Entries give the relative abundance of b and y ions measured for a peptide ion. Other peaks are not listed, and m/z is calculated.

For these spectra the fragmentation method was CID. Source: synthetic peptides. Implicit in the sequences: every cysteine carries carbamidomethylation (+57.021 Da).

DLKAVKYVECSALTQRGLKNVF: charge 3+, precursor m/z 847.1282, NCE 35
339.203 4 y6++
357.213 3 b3
379.198 3 y3
428.250 16 b4
481.283 1 y8++
507.293 11 y4
523.798 3 b9++
527.319 25 b5
531.806 3 y9++
588.348 3 y10++
603.813 3 b10++
620.377 1 y5
623.867 3 y11++
647.329 3 b11++
655.414 8 b6
667.383 4 y12++
677.398 9 y6
682.848 12 b12++
739.390 11 b13++
747.398 15 y13++
789.913 8 b14++
811.920 17 y14++
818.477 15 b7
833.499 5 y7
853.943 3 b15++
861.454 11 y15++
917.545 8 b8
931.993 16 b16++
942.985 60 y16++
960.504 15 b17++
961.558 9 y8
1007.033 71 y17++
1017.046 100 b18++
1046.588 12 b9
1056.567 55 y18++
1062.605 23 y9
1081.094 97 b19++
1092.086 48 y19++
1138.115 11 b20++
1156.133 15 y20++
1175.690 9 y10
1187.649 4 b21++
1206.619 3 b10
1246.727 4 y11
1333.759 3 y12
1364.688 4 b12
1477.772 3 b13
1493.789 1 y13

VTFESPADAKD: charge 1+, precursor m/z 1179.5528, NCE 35
448.204 12 y4
477.234 4 b4
519.241 5 y5
564.266 15 b5
616.294 100 y6
661.319 4 b6
703.326 83 y7
732.356 13 b7
832.368 11 y8
847.383 63 b8
918.420 55 b9
979.437 37 y9
1046.515 30 b10
1080.484 9 y10

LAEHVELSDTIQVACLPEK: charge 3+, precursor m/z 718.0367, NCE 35
314.171 2 b3
340.174 3 b6++
359.184 3 y6++
373.208 83 y3
396.716 1 b7++
408.718 7 y7++
451.230 1 b4
472.747 27 y8++
486.292 29 y4
497.746 6 b9++
529.289 9 y9++
548.269 26 b10++
550.298 3 b5
579.813 2 y10++
604.812 39 b11++
637.326 3 y11++
646.323 47 y5
668.841 100 b12++
679.341 11 b6
680.842 6 y12++
753.894 37 b14++
792.425 12 b7
801.906 5 y14++
816.428 61 y7
833.909 21 b15++
851.440 1 y15++
879.457 6 b8
890.451 84 b16++
944.487 72 y8
984.491 3 y17++
994.484 8 b9
1003.499 30 b18++
1095.532 14 b10
1208.616 16 b11
1336.674 3 b12

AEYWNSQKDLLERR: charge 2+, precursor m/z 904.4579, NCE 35
331.220 9 y2
364.150 2 b3
460.263 1 y3
529.309 3 y8++
550.230 3 b4
573.347 9 y4
629.847 4 y10++
664.273 3 b5
686.431 68 y5
722.886 4 y11++
751.305 3 b6
801.458 9 y6
804.418 100 y12++
817.402 5 b13++
868.939 4 y13++
879.363 4 b7
929.553 2 y7
1007.458 3 b8
1057.611 1 y8
1122.485 76 b9
1144.643 1 y9
1235.569 3 b10
1258.686 1 y10
1348.653 2 b11
1477.696 10 b12
1633.797 14 b13

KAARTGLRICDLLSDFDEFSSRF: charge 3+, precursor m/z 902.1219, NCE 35
409.219 1 y3
427.278 5 b4
484.312 1 b9++
496.251 3 y4
528.325 1 b5
564.327 3 b10++
621.840 55 b11++
643.320 15 y5
678.382 5 b12++
698.431 3 b7
734.924 6 b13++
772.362 48 y6
778.440 4 b14++
789.360 2 y13++
835.954 100 b15++
854.532 4 b8
869.375 4 y14++
887.389 9 y7
909.488 2 b16++
967.616 80 b9
1031.523 24 b18++
1034.458 40 y8
1089.020 3 y18++
1105.057 4 b19++
1139.544 12 y19++
1148.573 2 b20++
1149.485 7 y9
1192.089 2 b21++
1236.517 10 y10
1270.140 3 b22++
1349.601 6 y11
1462.685 25 y12
1577.712 1 y13

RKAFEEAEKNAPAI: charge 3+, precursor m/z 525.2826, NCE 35
300.192 7 y3
316.679 2 b5++
371.229 1 y4
381.201 3 b6++
407.227 3 y8++
416.719 6 b7++
471.748 2 y9++
481.241 2 b8++
485.272 2 y5
503.309 4 b4
545.288 2 b9++
602.309 4 b10++
613.367 5 y6
632.352 3 b5
637.828 37 b11++
686.354 7 b12++
721.873 100 b13++
742.409 5 y7
761.394 2 b6
813.446 4 y8
832.431 1 b7
961.474 2 b8

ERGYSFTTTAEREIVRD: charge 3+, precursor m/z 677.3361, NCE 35
286.151 18 b2
290.146 12 y2
297.138 6 b5++
389.214 18 y3
394.225 59 y6++
458.746 6 y7++
494.265 6 y8++
502.298 41 y4
506.236 12 b4
522.243 12 b9++
544.788 59 y9++
557.762 18 b10++
593.268 18 b5
595.312 41 y10++
622.283 18 b11++
631.341 53 y5
645.836 82 y11++
700.334 24 b12++
719.370 35 y12++
740.336 24 b6
762.886 88 y13++
764.855 71 b13++
787.442 12 y6
821.397 41 b14++
841.384 24 b7
844.418 41 y14++
870.931 53 b15++
872.929 100 y15++
942.432 18 b8
948.982 12 b16++
1043.479 6 b9
1114.516 12 b10
1243.559 24 b11

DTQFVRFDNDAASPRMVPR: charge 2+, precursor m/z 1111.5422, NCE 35
502.281 3 y4
738.357 1 y13++
747.378 4 b6
755.435 4 y6
842.466 1 y7
894.447 9 b7
913.504 4 y8
926.426 3 b16++
939.476 4 y16++
975.960 19 b17++
984.541 60 y9
1003.505 1 y17++
1009.474 56 b8
1024.486 57 b18++
1054.029 100 y18++
1099.568 3 y10
1123.517 14 b9
1213.611 32 y11
1238.544 49 b10
1309.581 1 b11
1380.618 1 b12
1950.913 3 b17

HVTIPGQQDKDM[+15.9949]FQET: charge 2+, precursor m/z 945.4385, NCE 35
338.182 5 b3
451.266 23 b4
524.235 3 y4
605.341 1 b6
671.271 4 y5
720.309 11 y12++
733.399 7 b7
757.359 3 b13++
776.851 3 y13++
786.297 3 y6
821.388 25 b14++
827.375 16 y14++
861.458 7 b8
876.909 33 y15++
885.909 100 b15++
914.392 55 y7
976.485 12 b9
1029.419 4 y8
1104.580 5 b10
1157.478 3 y9
1219.607 11 b11
1342.558 4 y11
1366.642 5 b12
1439.611 79 y12
1513.710 4 b13
1552.695 8 y13
1653.742 18 y14